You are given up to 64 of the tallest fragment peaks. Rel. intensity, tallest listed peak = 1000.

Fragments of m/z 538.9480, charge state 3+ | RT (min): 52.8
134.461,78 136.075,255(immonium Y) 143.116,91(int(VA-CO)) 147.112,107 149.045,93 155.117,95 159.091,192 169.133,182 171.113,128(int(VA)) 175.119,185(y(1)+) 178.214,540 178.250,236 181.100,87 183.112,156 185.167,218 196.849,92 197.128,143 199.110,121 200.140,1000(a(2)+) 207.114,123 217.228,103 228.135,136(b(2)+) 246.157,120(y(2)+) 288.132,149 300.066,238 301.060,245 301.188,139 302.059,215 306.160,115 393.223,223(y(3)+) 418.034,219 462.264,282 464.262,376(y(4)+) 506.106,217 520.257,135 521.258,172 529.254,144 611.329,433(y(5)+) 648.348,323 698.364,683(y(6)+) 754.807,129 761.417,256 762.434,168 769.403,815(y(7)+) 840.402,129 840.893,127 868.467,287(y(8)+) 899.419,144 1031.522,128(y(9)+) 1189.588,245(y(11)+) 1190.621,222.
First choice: NLPTSAYVASFAFAR (secure)
Modifications: none
Chemical formula: C75H111N19O21
Intensity explained: 45%
Cleavages seen: 11 of 14
Neutral mass: 1613.822 Da
Cleavage: one end was not made by the enzyme

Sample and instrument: The biological source of the sample is Pyropia haitanensis. Recorded for this sample: material: thalli; treatment: desiccation to 5% relative water content. The protease used was trypsin. Spectra from Orbitrap Fusion Lumos, fragmentation method HCD.